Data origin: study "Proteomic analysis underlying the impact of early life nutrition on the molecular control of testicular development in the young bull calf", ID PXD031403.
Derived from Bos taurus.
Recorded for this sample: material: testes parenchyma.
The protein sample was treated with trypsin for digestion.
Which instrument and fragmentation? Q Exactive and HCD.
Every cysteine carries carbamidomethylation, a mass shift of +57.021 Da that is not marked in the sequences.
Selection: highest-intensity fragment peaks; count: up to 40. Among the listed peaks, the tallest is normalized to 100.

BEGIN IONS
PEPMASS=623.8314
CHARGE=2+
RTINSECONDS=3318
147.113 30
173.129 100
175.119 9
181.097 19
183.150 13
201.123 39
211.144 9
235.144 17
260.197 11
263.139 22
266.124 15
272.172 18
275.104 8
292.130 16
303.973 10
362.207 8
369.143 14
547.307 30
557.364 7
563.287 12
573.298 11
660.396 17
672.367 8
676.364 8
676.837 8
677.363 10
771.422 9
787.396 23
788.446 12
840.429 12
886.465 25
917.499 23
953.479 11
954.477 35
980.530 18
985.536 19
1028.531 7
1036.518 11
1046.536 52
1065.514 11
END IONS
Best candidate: SIEEQLGTEIK, 99%
Formula: C53H91N13O21
Precursor error: +2.4 ppm
Share of listed intensity explained: 45%
Backbone bonds with an ion: 7 of 10
Protein: Probable ATP-dependent RNA helicase DDX6 (DDX6, E1BDM8)
Precursor neutral mass: 1245.648 Da
Order not shown by the fragments: S1-I2, G7-E9
Peak identities: 147.113 = y1 | 260.197 = y2 | 547.307 = y5 | 660.396 = y6 | 788.446 = y7 | 917.499 = y8 | 1046.536 = y9 | 201.123 = b2 | 771.422 = y7-NH3 | 1028.531 = y9-H2O | 173.129 = a2